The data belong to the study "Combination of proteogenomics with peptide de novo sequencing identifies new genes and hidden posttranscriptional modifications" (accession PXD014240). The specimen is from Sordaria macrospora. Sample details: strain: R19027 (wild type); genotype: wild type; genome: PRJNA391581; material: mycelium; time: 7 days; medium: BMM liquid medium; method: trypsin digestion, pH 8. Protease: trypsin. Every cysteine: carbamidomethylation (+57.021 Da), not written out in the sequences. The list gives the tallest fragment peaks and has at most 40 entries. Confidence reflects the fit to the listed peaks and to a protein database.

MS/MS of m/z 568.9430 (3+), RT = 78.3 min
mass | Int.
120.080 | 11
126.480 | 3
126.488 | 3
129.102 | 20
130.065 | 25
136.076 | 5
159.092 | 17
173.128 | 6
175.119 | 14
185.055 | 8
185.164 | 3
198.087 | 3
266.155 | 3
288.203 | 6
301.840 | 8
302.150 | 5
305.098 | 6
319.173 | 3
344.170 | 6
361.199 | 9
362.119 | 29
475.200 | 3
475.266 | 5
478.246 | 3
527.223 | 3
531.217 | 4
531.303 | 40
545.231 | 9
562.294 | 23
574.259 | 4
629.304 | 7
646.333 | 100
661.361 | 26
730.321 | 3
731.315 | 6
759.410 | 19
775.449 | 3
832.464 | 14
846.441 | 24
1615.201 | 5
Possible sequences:
  DDKWWQSLN[+0.9840]GIWR - secure
PTMs: deamidation on N9
Chemical formula: C79H109N21O22
Calculated mass: 1703.8056 Da
Mass error: +0.9 ppm
Intensity explained: 52%
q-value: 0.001
Source protein: Glycoside hydrolase family 2 protein (SMACR_00262, A0A8S9A1G0)
Protein positions: 87-99
Protein's organism: Sordaria macrospora
Neutral mass: 1703.807 Da
What each peak is:
mz,ion
646.333,y(5)
531.303,y(4)
846.441,y(7)
759.410,y(6)
159.092,imm. W
175.119,y(1)
361.199,y(2)
545.231,b(4)
629.304,y(5)-NH3
731.315,b(5)
344.170,y(2)-NH3
527.223,b(4)-H2O
266.155,y(4)^2+